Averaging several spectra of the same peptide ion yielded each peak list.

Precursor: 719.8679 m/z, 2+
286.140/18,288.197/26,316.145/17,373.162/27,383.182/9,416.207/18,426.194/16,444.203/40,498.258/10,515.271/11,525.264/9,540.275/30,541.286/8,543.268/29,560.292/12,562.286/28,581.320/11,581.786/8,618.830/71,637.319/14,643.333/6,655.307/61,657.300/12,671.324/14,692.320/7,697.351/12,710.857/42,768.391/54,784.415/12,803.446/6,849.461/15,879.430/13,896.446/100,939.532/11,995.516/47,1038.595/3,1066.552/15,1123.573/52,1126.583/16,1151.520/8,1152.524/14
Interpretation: SN[Deamidated]LGAVQIDHDLR, probability 0.99
Calculated mass: 1437.7212 Da
Bonds covered: 9 of 12
Order not fixed by the main ion series: S1-N2, H10-D11, L12-R13
Fragment assignments: 286.140 int(N[Deamidated]LG), 288.197 y2, 316.145 b3, 373.162 b4, 416.207 a5, 426.194 b5-H2O, 444.203 b5, 498.258 y8 2+, 515.271 a6, 525.264 b6-H2O, 540.275 y4, 541.286 y4 13C, 543.268 b6, 562.286 y10 2+, 618.830 y11 2+, 643.333 a7, 655.307 y5, 671.324 b7, 710.857 prec-H2O 2+, 768.391 y6, 784.415 b8, 879.430 y7-NH3, 896.446 y7, 995.516 y8, 1066.552 y9, 1123.573 y10, 1151.520 b11

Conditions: organism=Zea mays. Precursors were fragmented using CID.